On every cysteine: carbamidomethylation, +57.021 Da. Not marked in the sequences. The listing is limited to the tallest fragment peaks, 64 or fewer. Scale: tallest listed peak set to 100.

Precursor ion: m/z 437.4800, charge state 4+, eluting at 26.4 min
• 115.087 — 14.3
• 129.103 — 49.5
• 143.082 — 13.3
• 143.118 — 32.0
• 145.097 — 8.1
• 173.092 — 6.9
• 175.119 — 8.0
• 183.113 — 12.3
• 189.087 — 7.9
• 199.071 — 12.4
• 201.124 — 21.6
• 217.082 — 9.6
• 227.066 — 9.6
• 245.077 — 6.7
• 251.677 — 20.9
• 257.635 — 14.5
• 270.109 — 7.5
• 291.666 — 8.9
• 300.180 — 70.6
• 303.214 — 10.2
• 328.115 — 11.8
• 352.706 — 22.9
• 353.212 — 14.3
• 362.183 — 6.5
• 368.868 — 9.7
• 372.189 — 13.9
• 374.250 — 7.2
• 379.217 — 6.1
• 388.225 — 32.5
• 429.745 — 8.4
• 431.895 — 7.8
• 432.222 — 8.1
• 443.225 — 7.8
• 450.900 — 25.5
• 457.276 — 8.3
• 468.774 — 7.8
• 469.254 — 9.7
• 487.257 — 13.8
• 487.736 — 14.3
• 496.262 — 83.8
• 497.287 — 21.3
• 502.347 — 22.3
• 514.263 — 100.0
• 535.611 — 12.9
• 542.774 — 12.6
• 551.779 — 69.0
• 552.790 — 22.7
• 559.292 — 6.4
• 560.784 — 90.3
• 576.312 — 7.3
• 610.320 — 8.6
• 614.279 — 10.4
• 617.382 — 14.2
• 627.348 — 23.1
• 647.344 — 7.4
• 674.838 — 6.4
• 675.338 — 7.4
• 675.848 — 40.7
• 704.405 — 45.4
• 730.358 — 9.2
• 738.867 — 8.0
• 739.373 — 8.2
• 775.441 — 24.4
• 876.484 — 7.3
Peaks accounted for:
m/z 303.21: y_2 +RK
m/z 502.35: y_4 +AK
m/z 251.68: y_4^2
m/z 704.41: y_6 +SD
m/z 352.71: y_6^2
m/z 775.44: y_7 +A
m/z 388.23: y_7^2
m/z 876.48: y_8 +T
m/z 496.26: y_9^2 +D
m/z 560.78: y_10^2 +E
m/z 674.84: y_12^2 +DI
m/z 738.87: y_13^2 +Q
m/z 535.61: y_14^3 +K
m/z 559.29: y_15^3 +A
m/z 143.08: b_2 +AA
m/z 514.26: b_5 +KQD
m/z 257.64: b_5^2
m/z 627.35: b_6 +I
m/z 129.10: y_1-H2O
m/z 379.22: y_7-H2O^2
m/z 429.75: y_8-H2O^2
m/z 487.26: y_9-H2O^2
m/z 551.78: y_10-H2O^2
m/z 730.36: y_13-NH3^2
m/z 610.32: b_6-NH3
m/z 614.28: b_12-H2O^2
m/z 115.09: a_2
m/z 145.10: TA-CO internal
m/z 173.09: TA internal
m/z 189.09: DT-CO internal
m/z 199.07: DT-H2O internal
m/z 217.08: DT internal
m/z 227.07: ED-H2O internal
m/z 245.08: ED internal
m/z 372.19: KQD internal
m/z 443.23: AKQD internal
m/z 675.34: y_12^2 M+1
m/z 739.37: y_13^2 M+1
ID: AAKQDIEDTASDAKRK
Match confidence: 99%
Lower-ranked matches: nothing close
Intensity explained: 67%
Bond coverage: 12 of 15
From protein: DNA-binding protein RFX5 (RFX5, P48382)
Position in protein: 450-465
Taxon: Homo sapiens
Measured neutral mass: 1745.891 Da
Order not shown by the fragments: S11-D12, A13-K14, R15-K16

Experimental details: The sample derives from Homo sapiens. Peptides were produced with trypsin as the protease. Fragmentation used: HCD.